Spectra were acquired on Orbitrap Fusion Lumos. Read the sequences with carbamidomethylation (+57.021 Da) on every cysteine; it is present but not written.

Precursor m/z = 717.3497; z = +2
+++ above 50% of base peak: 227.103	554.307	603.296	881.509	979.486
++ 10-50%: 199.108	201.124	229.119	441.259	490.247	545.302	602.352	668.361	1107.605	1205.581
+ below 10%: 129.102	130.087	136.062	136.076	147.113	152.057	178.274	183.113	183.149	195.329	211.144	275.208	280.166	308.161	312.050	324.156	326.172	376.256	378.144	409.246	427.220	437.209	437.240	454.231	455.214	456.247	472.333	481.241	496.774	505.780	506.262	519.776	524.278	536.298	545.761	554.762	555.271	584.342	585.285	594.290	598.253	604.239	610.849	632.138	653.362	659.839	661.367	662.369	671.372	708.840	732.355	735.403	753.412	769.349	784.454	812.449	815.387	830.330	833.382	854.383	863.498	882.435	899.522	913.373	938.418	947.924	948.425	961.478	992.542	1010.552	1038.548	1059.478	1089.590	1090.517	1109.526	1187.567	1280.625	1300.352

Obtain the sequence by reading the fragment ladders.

Precursor (2+) at m/z 717.3497: neutral mass 1432.685 Da.

The y ladder begins at 19.018 (water plus a proton) and is read from the C-terminus:
y1 147.113: +128.095 = K
y2 275.208: +128.095 = K
y3 376.256: +101.048 = T
y5 602.352: +226.096 = a mass that would fit E + P
y6 769.349: +166.997 = S(+79.97)
y7 882.435: +113.086 = L/I
y8 979.486: +97.051 = P
y10 1205.581: +226.095 = a mass that would fit E + P
From the final y ion to the full peptide (MH+): 228.11 = a mass that would fit D + L/I, or E + V, or M + P

For the b series, read from the N-terminus and start from a proton (1.007):
b2 229.119: +228.112 = a mass that would fit D + L/I, or E + V, or M + P
b3 326.172: +97.053 = P
b4 455.214: +129.042 = E

Combined: {228.112}PEPLS(ph){226.096}TKK. These steps give only the mass of each gap. Read L as L or I.

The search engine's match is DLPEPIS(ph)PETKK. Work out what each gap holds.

228.112: DL, 228.111 by calculation
226.096: PE, 226.095 by calculation
Its calculated mass is 1432.685 Da, and the precursor gives 1432.685.

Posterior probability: 0.99
Ion assignments:
| m/z | ion |
|---|---|
| 129.102 | y1-H2O+ |
| 130.087 | y1-NH3+ |
| 147.113 | y1+ |
| 183.149 | LP-CO internal |
| 199.108 | PE-CO internal |
| 201.124 | a2+ |
| 211.144 | LP internal |
| 227.103 | PE internal |
| 229.119 | b2+ |
| 275.208 | y2+ |
| 308.161 | b3-H2O+ |
| 324.156 | PEP internal |
| 326.172 | b3+ |
| 376.256 | y3+ |
| 378.144 | PIS(ph) internal |
| 427.220 | a4+ |
| 437.240 | LPEP internal |
| 441.259 | y8-H3PO4++ |
| 455.214 | b4+ |
| 456.247 | PETK internal |
| 481.241 | y8-H2O++ |
| 490.247 | y8++ |
| 505.780 | y9-H3PO4++ |
| 545.761 | y9-H2O++ |
| 554.307 | y10-H3PO4++ |
| 584.342 | y5-H2O+ |
| 594.290 | y10-H2O++ |
| 602.352 | y5+ |
| 603.296 | y10++ |
| 604.239 | PEPIS(ph) internal |
| 610.849 | y11-H3PO4++ |
| 659.839 | y11++ |
| 668.361 | precursor-H3PO4++ |
| 671.372 | y6-H3PO4+ |
| 708.840 | precursor-NH3++ |
| 769.349 | y6+ |
| 784.454 | y7-H3PO4+ |
| 881.509 | y8-H3PO4+ |
| 882.435 | y7+ |
| 961.478 | y8-H2O+ |
| 979.486 | y8+ |
| 1010.552 | y9-H3PO4+ |
| 1090.517 | y9-H2O+ |
| 1107.605 | y10-H3PO4+ |
| 1187.567 | y10-H2O+ |
| 1205.581 | y10+ |